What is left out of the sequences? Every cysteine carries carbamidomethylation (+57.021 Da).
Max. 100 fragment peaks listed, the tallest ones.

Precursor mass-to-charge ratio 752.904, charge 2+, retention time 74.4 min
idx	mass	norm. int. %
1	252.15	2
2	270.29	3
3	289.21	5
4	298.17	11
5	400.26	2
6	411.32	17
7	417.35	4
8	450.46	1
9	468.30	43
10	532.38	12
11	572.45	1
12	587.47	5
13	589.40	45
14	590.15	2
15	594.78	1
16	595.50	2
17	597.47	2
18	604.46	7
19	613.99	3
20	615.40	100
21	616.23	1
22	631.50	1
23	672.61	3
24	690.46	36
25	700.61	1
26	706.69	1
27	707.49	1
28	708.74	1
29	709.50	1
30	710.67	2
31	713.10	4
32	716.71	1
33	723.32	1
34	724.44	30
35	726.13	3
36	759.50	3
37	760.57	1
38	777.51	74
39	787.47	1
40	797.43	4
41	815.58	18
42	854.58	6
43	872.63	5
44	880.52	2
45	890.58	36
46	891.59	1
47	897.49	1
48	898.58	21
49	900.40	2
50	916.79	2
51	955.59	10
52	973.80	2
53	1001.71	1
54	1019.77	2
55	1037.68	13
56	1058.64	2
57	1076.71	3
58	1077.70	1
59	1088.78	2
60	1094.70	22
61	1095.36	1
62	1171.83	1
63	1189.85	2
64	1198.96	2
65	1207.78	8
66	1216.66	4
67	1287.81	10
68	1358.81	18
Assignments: y(3) (289.21); y(4) (417.35); y(5) (532.38); y(6) (589.40); y(7) (690.46); y(8) (777.51); y(9) (890.58); y(10) (1037.68); y(11) (1094.70); y(12) (1207.78); y(12)++ (604.46); b(3) (298.17); b(4) (411.32); b(5) (468.30); b(6) (615.40); b(8) (815.58); b(12) (1216.66); b(13) (1287.81); b(14) (1358.81); y(4)-NH3 (400.26); y(8)-H2O (759.50); y(9)-H2O (872.63); y(10)-H2O (1019.77); y(11)-H2O (1076.71); b(7)-H2O (710.67); b(8)-H2O (797.43); b(9)-H2O (898.58); b(10)-H2O (955.59); a(3) (270.29); a(6) (587.47); b(6) isotope (616.23); y(8)-H2O isotope (760.57); y(9) isotope (891.59)
Proposed sequence: [+27.9949]-LGVLGFLSTGDQAAK
Conf.: fairly confident, 90%
Modifications: formylation on the N-terminus | Chemical formula: C67H109N17O22 | Calculated mass: 1503.7933 Da | Backbone bonds with an ion: 12 of 14 | Observed mass: 1503.793 Da | Stretches of unproven order: L1-V3

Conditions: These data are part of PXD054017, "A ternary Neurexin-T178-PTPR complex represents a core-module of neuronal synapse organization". The study covers Mus musculus and Rattus norvegicus. The sample: material: brain membrane fraction; treatment: affinity purification with anti-NLGN2; method: Orbitrap Elite, CID top10. Enzymatic digestion was performed using trypsin. Fragments were measured at unit resolution, so match them within 0.5 m/z.